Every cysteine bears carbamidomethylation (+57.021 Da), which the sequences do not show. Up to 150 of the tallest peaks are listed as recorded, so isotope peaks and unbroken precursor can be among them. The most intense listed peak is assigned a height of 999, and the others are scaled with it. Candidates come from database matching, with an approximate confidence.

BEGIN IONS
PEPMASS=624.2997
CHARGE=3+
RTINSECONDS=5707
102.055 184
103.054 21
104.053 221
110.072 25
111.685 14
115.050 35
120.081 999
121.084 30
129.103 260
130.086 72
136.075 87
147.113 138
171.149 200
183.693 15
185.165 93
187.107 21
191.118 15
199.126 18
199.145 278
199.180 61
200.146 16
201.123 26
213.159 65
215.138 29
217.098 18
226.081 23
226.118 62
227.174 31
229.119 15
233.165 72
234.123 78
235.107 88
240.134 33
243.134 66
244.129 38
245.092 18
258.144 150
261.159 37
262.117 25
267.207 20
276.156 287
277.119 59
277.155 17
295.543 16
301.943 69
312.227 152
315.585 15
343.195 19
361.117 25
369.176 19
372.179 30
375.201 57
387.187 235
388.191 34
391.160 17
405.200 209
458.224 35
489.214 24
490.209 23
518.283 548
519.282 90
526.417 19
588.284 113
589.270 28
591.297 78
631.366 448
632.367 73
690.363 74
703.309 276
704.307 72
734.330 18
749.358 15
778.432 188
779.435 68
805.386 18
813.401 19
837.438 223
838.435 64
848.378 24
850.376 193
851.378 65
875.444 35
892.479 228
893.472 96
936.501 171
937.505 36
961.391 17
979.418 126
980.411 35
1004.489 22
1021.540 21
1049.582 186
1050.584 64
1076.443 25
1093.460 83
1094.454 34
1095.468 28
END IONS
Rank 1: GGMDKVDFENFLLEEK
ID confidence: confident, 99%
Could also be: none
Elemental formula: C83H127N19O28S | Share of listed intensity explained: 70% | Bond coverage: 14 of 15 | Precursor neutral mass: 1869.877 Da
Explained peaks: 102.055 [imm(E)], 104.053 [imm(M)], 115.050 [b2], 120.081 [imm(F)], 121.084 [imm(F) M+1], 129.103 [y1-H2O], 130.086 [y1-NH3], 147.113 [y1], 199.180 [LL-CO internal], 215.138 [LE-CO internal], 227.174 [LL internal], 233.165 [FL-CO internal], 234.123 [NF-CO internal], 243.134 [LE internal], 244.129 [DK internal], 258.144 [y2-H2O], 261.159 [FL internal], 262.117 [NF internal], 276.156 [y2], 277.119 [FE internal], 343.195 [DKV internal], 361.117 [b4], 372.179 [LEE internal], 375.201 [NFL internal], 387.187 [y3-H2O], 388.191 [y3-H2O M+1], 391.160 [FEN internal], 405.200 [y3], 458.224 [DKVD internal], 489.214 [b5], 490.209 [b9^2], 518.283 [y4], 519.282 [y4 M+1], 588.284 [b6], 631.366 [y5], 632.367 [y5 M+1], 703.309 [b7], 704.307 [b7 M+1], 778.432 [y6], 779.435 [y6 M+1], 813.401 [y13^2], 850.376 [b8], 851.378 [b8 M+1], 875.444 [y7-NH3], 892.479 [y7], 979.418 [b9], 1004.489 [y8-NH3], 1076.443 [b10-NH3], 1093.460 [b10], 1094.454 [b10 M+1]

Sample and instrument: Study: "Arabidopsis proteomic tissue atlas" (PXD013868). Source species: Arabidopsis thaliana. Atlas of the proteome and phosphoproteome of 30 tissues of Arabidopsis thaliana Col-0, with protein complex profiling by size-exclusion chromatography in leaf, flower and root, and a seed protein chase experiment with cycloheximide or MG132 over 8 to 24 h. Each sample was deeply fractionated offline, so runs are fractions of samples. Protein digestion was performed with trypsin. Recorded with HCD fragmentation (instrument: Q Exactive HF).